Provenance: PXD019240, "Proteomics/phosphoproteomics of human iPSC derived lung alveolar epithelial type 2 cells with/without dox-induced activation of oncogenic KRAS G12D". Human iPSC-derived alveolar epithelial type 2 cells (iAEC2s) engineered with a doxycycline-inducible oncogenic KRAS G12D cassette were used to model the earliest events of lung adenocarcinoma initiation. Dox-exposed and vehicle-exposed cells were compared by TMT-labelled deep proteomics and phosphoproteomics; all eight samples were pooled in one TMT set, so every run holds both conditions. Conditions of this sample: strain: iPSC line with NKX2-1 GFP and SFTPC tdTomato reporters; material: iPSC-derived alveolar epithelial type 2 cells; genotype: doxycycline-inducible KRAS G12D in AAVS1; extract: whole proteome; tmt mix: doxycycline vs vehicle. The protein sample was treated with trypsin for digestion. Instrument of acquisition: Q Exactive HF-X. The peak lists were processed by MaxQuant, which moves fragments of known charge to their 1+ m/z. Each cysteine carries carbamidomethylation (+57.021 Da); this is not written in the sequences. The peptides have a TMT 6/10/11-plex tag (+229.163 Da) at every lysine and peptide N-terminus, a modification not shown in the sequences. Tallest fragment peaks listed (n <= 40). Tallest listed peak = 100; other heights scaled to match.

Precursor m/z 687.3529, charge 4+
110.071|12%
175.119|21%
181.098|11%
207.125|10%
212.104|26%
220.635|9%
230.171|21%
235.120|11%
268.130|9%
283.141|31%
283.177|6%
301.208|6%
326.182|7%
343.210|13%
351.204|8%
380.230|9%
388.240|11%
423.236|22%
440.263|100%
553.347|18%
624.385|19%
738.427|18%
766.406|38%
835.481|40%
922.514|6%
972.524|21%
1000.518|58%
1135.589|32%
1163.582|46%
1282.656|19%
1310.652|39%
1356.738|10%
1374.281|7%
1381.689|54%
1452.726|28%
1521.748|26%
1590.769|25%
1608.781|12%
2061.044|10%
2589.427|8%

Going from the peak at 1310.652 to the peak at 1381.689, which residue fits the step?
They sit 71.037 apart, and that matches alanine (A) (residue mass 71.037).

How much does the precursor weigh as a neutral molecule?
2745.382 Da. Working: subtract the proton mass 1.00728 from the m/z, then multiply by 4.

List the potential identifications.
  ASPGHSPHYFAASSPTSPNALPPAR	0.99

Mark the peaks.
175.119  y1
343.210  y3
440.263  y4
220.635  y4²⁺
553.347  y5
624.385  y6
738.427  y7
835.481  y8
922.514  y9
301.208  b1
388.240  b2
766.406  b6
1000.518  b8
1163.582  b9
1310.652  b10
1381.689  b11
1452.726  b12
326.182  y3-NH3
423.236  y4-NH3
1521.748  b13-H2O
1608.781  b14-H2O
972.524  a8
1135.589  a9
1282.656  a10
207.125  int(PH-CO)
212.104  int(PN)
235.120  int(PH)
283.141  int(PNA)
110.071  Imm-H
230.171  whole tag

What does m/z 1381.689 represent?
mz=1381.689; ion=b11; description=the first 11 residues (ASPGHSPHYFA), charge 1+

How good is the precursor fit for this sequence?
The calculated m/z equals 687.3529; accordingly, the error equals 0.0 ppm.

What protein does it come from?
Nuclear pore membrane glycoprotein 210 (NUP210, Q8TEM1), residues 1847 to 1871.